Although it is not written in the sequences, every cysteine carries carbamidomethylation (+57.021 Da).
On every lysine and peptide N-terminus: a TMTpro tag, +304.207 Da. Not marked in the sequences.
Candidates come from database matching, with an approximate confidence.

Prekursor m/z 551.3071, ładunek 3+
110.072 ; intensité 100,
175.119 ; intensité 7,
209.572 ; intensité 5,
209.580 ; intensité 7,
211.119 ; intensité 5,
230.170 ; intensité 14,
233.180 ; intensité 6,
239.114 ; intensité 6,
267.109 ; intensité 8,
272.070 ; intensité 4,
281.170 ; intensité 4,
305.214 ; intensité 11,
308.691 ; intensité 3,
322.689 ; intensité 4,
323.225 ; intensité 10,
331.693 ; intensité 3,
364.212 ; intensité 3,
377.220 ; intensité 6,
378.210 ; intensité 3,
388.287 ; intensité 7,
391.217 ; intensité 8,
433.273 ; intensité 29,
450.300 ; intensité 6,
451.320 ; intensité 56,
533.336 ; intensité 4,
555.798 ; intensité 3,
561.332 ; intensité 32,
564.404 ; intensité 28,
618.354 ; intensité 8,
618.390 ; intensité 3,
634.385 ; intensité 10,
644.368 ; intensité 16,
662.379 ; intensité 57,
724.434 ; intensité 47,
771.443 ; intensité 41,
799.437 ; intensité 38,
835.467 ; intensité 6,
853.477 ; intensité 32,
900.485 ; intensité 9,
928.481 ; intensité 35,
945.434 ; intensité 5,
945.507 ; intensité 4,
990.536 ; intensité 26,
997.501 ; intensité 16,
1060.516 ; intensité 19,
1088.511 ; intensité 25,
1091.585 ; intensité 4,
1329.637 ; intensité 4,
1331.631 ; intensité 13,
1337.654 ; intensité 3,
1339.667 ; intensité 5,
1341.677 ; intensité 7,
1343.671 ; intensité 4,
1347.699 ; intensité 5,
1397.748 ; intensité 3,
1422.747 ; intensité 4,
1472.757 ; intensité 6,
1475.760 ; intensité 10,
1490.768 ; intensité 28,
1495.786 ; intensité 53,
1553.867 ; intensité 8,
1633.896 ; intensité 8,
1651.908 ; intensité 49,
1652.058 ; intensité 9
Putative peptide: QQTHECLK
Estimated probability: 99%
Theoretical neutral mass: 1650.9009 Da | Explained intensity: 70% | Protein: Leucine--tRNA ligase, cytoplasmic (LARS, A0A9F2WH84) | Taxon: Python bivittatus | Order not fixed by the main ion series: none
Peak annotations:
  451.320 y1
  564.404 y2
  724.434 y3
  853.477 y4
  990.536 y5
  1091.585 y6
  433.273 b1
  561.332 b2
  662.379 b3
  799.437 b4
  928.481 b5
  1088.511 b6
  835.467 y4-H2O
  644.368 b3-H2O
  391.217 b4-H2O++
  533.336 a2
  634.385 a3
  771.443 a4
  900.485 a5
  1060.516 a6
  1651.908 precursor
  211.119 int(TH-CO)
  239.114 int(TH)
  267.109 int(HE)
  110.072 imm H
  305.214 tag ion

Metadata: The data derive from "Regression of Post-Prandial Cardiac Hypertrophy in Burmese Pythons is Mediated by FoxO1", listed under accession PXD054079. Species: Python bivittatus. Recorded for this sample: material: heart ventricle tissue; mixed: pooled feeding timepoints (TMT multiplex). Proteolytic enzyme: trypsin. Which instrument? Q Exactive HF-X. Fragment peaks have been charge-reduced to 1+ wherever their charge could be determined.